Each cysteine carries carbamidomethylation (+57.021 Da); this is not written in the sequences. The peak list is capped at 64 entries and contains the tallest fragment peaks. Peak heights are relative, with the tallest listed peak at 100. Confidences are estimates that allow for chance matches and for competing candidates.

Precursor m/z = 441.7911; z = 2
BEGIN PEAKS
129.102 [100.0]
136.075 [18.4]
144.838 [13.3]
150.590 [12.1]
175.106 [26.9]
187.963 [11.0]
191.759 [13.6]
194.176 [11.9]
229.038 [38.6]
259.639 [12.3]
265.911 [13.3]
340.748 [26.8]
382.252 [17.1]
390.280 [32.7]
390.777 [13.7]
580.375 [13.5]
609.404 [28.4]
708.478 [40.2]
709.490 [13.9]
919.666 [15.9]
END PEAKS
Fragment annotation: 175.106 -> y2 +VG, 382.252 -> b4, 609.404 -> b6 +KV, 708.478 -> b7 +V
Sequences that fit:
* KGPVKVVVG	fairly high
Calculated monoisotopic mass: 881.5698 Da; Matched intensity: 24%; From protein: Protein disulfide-isomerase A4 (PDIA4, P13667); Protein positions: 524-532; Order not fixed by the main ion series: K1-V4, K5-V6, V8-G9

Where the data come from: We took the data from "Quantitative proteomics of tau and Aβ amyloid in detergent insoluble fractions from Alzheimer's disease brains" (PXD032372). Sample organism: Homo sapiens. Sample details: material: frontal cortex; clinical group: Alzheimer's disease. Proteolysis was carried out with Lys-N. How were the spectra acquired? On Orbitrap Eclipse, using HCD.